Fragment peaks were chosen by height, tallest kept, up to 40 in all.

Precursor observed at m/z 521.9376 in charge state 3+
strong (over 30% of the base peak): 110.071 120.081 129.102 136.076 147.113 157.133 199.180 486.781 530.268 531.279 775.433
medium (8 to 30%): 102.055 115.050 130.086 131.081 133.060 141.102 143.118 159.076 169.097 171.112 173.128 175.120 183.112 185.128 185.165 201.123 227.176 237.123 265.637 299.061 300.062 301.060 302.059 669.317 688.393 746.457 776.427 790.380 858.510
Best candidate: LIASK[GG]M[Oxidation]M[Oxidation]LPGSNR 0.90
Calculated monoisotopic mass: 1562.7909 Da; Cleavages seen: 4 of 12; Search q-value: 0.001; From protein: Proteasome subunit alpha type-3 (PAG1, O23715); Protein positions: 53-65; Organism: Arabidopsis thaliana; Precursor neutral mass: 1562.791 Da; Residues the ladder does not order: A3-M6, M7-L8, P9-N12
Peak assignments: {"175.120": "y1", "199.180": "a2", "227.176": "b2", "265.637": "y5^2", "530.268": "y5", "669.317": "y11^2", "790.380": "y7"}

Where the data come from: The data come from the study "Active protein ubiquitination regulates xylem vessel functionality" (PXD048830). Taxonomy: Arabidopsis thaliana. Urea lysis, filter-aided trypsin digestion, K-ε-GG immunoaffinity enrichment of ubiquitinated peptides, label-free; EASY-nLC 1200 C18 115 min gradient, Q Exactive Plus, data-dependent TOP15. Recorded for this sample: material: seedling; treatment: dexamethasone (DEX); dose: 10 uM; time: 6 h; medium: Murashige and Skoog medium; extract: ubiquitin remnant (K-ε-GG) peptide immunoprecipitation. Enzymatic digestion was performed using trypsin. Spectra were acquired by HCD fragmentation; the instrument was Q Exactive Plus.